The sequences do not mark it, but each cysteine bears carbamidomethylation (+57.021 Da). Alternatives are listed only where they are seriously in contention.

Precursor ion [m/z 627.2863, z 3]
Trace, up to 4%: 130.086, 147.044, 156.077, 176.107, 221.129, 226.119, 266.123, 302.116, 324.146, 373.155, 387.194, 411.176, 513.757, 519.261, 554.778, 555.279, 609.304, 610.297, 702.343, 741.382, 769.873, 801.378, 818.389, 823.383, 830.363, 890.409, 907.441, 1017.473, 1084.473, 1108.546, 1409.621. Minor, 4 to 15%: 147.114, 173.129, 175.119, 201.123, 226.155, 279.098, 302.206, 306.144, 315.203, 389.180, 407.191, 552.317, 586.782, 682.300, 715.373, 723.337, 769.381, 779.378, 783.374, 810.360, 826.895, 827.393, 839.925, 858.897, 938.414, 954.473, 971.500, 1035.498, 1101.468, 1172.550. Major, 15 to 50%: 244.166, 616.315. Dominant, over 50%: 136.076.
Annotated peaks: {"147.114": "y1 +K", "244.166": "y2 +P", "315.203": "y3 +A", "519.261": "y5 +GM[+15.9949]", "616.315": "y6 +P", "779.378": "y7 +Y", "907.441": "y8 +Q", "1035.498": "y9 +Q", "1172.550": "y10 +H", "586.782": "y10 2+", "723.337": "y12 2+ +SW", "801.378": "y14 2+ +GV", "858.897": "y15 2+ +N[+0.9840]", "279.098": "b2 +YN[+0.9840]", "1101.468": "b9", "130.086": "y1-NH3", "226.155": "y2-H2O", "552.317": "y6-CH4SO", "890.409": "y8-NH3", "971.500": "y9-CH4SO", "554.778": "y10-CH4SO 2+", "769.381": "y14-CH4SO 2+", "826.895": "y15-CH4SO 2+", "266.123": "int(HQ)", "302.116": "int(PGM[+15.9949])", "324.146": "int(WH)", "373.155": "int(PGM[+15.9949]A)", "389.180": "int(QYP)", "411.176": "int(SWH)", "136.076": "immonium Y", "555.279": "y10-CH4SO 2+ isotope", "827.393": "y15-CH4SO 2+ isotope"}
Call: YN[+0.9840]GVSWHQQYPGM[+15.9949]APK - 75%; alternatively YN[+0.9840]GVSWHQQYP[+15.9949]GMAPK - 20%
Localization is not certain.
Precursor neutral mass: 1878.837 Da

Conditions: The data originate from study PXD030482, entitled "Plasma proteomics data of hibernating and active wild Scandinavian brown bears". The sample comes from Ursus arctos arctos. Sample conditions: material: blood plasma (EDTA); extract: 50K MWCO filter permeate. Digestion enzyme: trypsin. Instrument used: Q Exactive HF. Fragmentation used: HCD.